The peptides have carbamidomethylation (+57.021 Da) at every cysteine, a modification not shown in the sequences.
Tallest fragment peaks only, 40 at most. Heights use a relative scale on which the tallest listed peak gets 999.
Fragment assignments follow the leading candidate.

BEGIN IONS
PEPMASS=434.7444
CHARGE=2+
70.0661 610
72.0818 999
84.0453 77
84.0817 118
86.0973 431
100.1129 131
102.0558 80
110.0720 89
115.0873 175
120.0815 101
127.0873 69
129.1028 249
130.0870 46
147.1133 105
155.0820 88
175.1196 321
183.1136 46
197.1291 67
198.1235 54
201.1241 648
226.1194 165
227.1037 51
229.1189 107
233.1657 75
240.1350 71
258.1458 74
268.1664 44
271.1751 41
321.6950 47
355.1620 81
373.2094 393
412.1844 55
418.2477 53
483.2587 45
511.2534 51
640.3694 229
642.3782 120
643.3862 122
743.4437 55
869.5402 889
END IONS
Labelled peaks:
y1+ 147.11
y3+ 373.21
y6+ 640.37
b2+ 229.12
y1-H2O+ 129.10
y1-NH3+ 130.09
a2+ 201.12
a3+ 258.15
internal LGP 268.17
Imm-P 70.07
Imm-E-H2O 84.05
Imm-K-NH3 84.08
Imm-L/I 86.10
Imm-E 102.06
What it could be:
1. DLGPLPEK (0.90)
Monoisotopic mass: 867.4702 Da | Intensity explained: 44% | Backbone bonds with an ion: 3 of 7 | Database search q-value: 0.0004 | Taxon: Streptomyces rimosus | Stretches of unproven order: D1-L2, G3-L5, P6-E7

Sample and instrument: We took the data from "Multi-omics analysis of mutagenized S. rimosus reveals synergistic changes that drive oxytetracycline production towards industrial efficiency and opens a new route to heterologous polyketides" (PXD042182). The sample comes from Streptomyces rimosus subsp. rimosus. Experimental condition: material: cells. Protease: trypsin. The peptides were measured on Q Exactive HF. The software merged each recognised isotope cluster into one peak at charge 1.